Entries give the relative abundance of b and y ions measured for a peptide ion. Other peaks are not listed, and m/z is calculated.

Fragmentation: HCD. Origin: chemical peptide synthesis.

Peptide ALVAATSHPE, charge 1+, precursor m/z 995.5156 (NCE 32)
185.13 26 b2
245.11 100 y2
284.20 67 b3
355.23 62 b4
382.17 86 y3
426.27 71 b5
469.20 37 y4
527.32 33 b6
570.25 33 y5
614.35 22 b7
641.29 23 y6
712.33 20 y7
751.41 71 b8
811.39 7 y8

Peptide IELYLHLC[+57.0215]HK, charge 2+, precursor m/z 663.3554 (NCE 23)
147.11 24 y1
243.13 40 b2
356.22 23 b3
444.20 10 y3
485.75 9 y7++
519.28 26 b4
542.29 100 y8++
557.29 11 y4
590.30 10 b9++
606.81 30 y9++
694.35 52 y5
769.42 10 b6
807.43 36 y6
970.49 23 y7
1042.54 11 b8
1083.58 25 y8

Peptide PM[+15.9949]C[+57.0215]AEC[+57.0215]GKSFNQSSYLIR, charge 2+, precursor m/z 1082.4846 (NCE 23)
175.12 35 y1
476.16 21 b4
605.21 39 b5
651.38 22 y5
738.41 28 y6
765.24 23 b6
866.47 26 y7
950.35 72 b8
960.44 69 y16++
980.52 29 y8
1127.58 26 y9
1184.45 20 b10
1214.62 100 y10
1399.73 27 y12
1559.76 48 y13
1688.81 26 y14

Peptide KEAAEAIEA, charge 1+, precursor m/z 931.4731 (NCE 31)
258.14 67 b2
400.22 20 b4
529.26 43 b5
600.30 100 b6
713.38 98 b7
842.43 59 b8

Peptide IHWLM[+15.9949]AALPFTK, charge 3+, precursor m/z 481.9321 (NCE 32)
147.11 16 y1
246.64 12 y4++
248.16 39 y2
251.15 19 b2
303.19 7 y5++
349.18 19 b5++
374.22 4 y7++
384.70 6 b6++
395.23 15 y3
420.22 3 b7++
437.23 35 b3
492.28 100 y4
550.31 33 b4
605.37 26 y5
676.40 14 y6
697.35 18 b5
747.44 18 y7
768.39 28 b6
839.42 13 b7

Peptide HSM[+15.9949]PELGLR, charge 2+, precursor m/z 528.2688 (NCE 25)
175.12 15 y1
225.10 81 b2
342.71 3 y6++
345.22 6 y3
372.13 33 b3
384.67 2 b7++
416.22 3 y7++
458.31 22 y4
459.74 11 y8++
587.35 2 y5
598.23 13 b5
684.40 100 y6
711.31 4 b6
768.33 4 b7
831.44 62 y7
881.42 7 b8
918.47 76 y8

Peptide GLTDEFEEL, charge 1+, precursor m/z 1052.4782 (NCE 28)
516.23 100 b5
537.26 45 y4
663.30 71 b6
792.34 61 b7
921.38 46 b8

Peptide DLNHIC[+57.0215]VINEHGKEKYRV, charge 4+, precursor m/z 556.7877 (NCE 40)
118.09 13 y1
229.12 19 b2
274.19 11 y2
297.16 6 b5++
339.53 3 y8+++
343.16 3 b3
377.17 7 b6++
437.25 24 y3
440.26 14 y7++
480.22 56 b4
508.79 85 y8++
565.35 35 y4
573.31 19 y9++
593.30 46 b5
628.00 6 y15+++
630.33 80 y10++
666.01 6 y16+++
686.87 56 y11++
694.39 38 y5
736.40 10 y12++
753.33 62 b6
816.42 28 y13++
822.48 19 y6
852.40 21 b7
872.96 11 y14++
879.50 100 y7
1016.56 19 y8
1145.61 7 y9
1259.65 7 y10

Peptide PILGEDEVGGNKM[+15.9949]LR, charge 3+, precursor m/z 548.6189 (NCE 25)
175.12 1 y1
211.14 23 b2
324.23 5 b3
381.25 1 b4
396.21 1 y7++
435.24 1 y3
445.75 4 y8++
510.27 4 y9++
563.33 1 y4
567.78 2 y10++
625.32 1 b6
632.30 2 y11++
660.81 30 y12++
717.36 100 y13++
734.40 1 y6
754.36 2 b7
773.90 15 y14++
791.42 3 y7
890.49 1 y8

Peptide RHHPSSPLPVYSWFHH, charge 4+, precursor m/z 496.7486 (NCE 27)
156.08 7 y1
293.14 7 y2
294.17 4 b2
313.65 1 y4++
325.82 1 y7+++
337.18 4 b9+++
351.68 8 b6++
357.16 5 y5++
370.21 1 b10+++
400.20 5 b7++
424.56 1 b11+++
431.23 12 b3
438.69 6 y6++
440.20 9 y3
456.74 100 b8++
505.27 16 b9++
536.75 3 y8++
554.80 24 b10++
626.28 9 y4
636.34 5 b11++
702.34 3 b6
713.32 22 y5
876.38 22 y6
912.48 8 b8
975.45 2 y7
1072.50 3 y8

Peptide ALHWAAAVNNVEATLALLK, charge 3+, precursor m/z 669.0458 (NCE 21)
147.11 8 y1
260.20 6 y2
322.19 2 b3
361.19 3 b7++
373.28 5 y3
410.73 5 b8++
444.32 7 y4
467.75 10 b9++
479.30 5 y9++
524.77 62 b10++
536.32 3 y10++
557.40 5 y5
574.30 46 b11++
579.30 2 b5
593.35 6 y11++
638.83 9 b12++
650.34 6 b6
658.45 14 y6
674.34 4 b13++
721.38 15 b7
724.87 3 b14++
729.49 32 y7
816.93 3 b16++
820.45 19 b8
858.53 100 y8
934.49 8 b9
957.60 13 y9
1048.53 17 b10
1071.64 6 y10
1147.60 2 b11
1185.68 2 y11

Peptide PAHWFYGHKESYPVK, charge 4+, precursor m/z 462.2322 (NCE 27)
147.11 52 y1
153.58 6 b3++
169.10 19 b2
246.18 11 y2
306.16 100 b3
343.23 30 y3
375.52 20 b9+++
403.21 9 y10+++
418.53 12 b10+++
425.74 25 y7++
492.24 16 b4
501.90 20 b12+++
514.26 18 y12+++
522.78 37 y9++
534.25 16 b13+++
559.94 18 y13+++
583.62 30 y14+++
593.33 22 y5
604.31 67 y10++
639.30 17 b5
677.84 24 y11++
722.37 28 y6
752.34 20 b12++
770.88 10 y12++

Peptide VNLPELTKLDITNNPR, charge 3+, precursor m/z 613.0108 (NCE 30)
175.12 1 y1
214.12 100 b2
250.63 1 y4++
272.17 4 y2
301.16 1 y5++
327.20 14 b3
357.70 1 y6++
386.21 2 y3
448.27 1 b8++
471.75 1 y8++
500.26 4 y4
535.80 3 y9++
562.32 1 b10++
586.33 4 y10++
601.31 9 y5
642.87 6 y11++
666.38 1 b6
707.39 8 y12++
714.39 6 y6
755.91 82 y13++
767.43 1 b7
812.46 14 y14++
829.42 7 y7
869.48 6 y15++
895.52 1 b8
942.50 7 y8
1008.61 1 b9
1070.60 2 y9
1123.64 1 b10
1171.64 3 y10
1284.73 1 y11
1413.77 1 y12
1510.82 1 y13